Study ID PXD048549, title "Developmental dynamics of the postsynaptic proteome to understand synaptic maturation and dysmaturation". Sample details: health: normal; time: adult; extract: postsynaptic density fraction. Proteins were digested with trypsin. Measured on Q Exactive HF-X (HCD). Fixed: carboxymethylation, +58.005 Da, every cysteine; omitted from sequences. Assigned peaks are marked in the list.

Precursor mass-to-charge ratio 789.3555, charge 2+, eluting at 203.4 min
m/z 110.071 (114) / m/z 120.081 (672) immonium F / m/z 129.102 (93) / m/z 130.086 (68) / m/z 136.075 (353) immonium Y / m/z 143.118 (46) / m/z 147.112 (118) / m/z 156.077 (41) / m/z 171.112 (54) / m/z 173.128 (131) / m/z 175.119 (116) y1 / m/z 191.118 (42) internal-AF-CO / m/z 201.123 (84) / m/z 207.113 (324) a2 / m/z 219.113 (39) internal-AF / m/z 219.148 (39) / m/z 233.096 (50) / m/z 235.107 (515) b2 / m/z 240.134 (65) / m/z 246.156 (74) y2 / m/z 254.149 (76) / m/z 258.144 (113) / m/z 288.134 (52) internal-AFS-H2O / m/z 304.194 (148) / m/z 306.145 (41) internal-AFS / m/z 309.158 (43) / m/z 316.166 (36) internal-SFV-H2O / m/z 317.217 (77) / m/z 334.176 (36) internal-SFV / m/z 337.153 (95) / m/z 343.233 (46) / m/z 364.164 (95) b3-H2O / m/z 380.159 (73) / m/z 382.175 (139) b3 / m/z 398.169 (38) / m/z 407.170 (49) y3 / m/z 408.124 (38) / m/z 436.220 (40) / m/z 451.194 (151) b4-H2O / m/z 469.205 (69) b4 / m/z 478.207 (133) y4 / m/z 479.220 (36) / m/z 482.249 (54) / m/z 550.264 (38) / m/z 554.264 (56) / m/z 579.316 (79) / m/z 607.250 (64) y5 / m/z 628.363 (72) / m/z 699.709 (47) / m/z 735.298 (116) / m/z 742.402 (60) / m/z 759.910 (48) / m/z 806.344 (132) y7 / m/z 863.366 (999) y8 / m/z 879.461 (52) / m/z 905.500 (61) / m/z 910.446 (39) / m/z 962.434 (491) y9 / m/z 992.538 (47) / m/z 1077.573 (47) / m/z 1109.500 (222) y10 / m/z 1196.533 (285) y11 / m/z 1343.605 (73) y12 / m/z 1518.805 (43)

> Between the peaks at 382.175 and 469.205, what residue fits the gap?
The gap is 87.030, which matches serine (S), residue mass 87.032.

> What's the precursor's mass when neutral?
1576.696 Da, calculated as (m/z − 1.00728) × 2.

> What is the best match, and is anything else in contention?
YAFSFVGAQEACAR [99%]
Probable co-eluting peptide: GTLPPAALEPQTTVIHNPVDGIK/3 at m/z 790.10, with 147.112 y1 | 317.217 y3 | 628.363 y6 | 742.402 y7 | 879.461 y8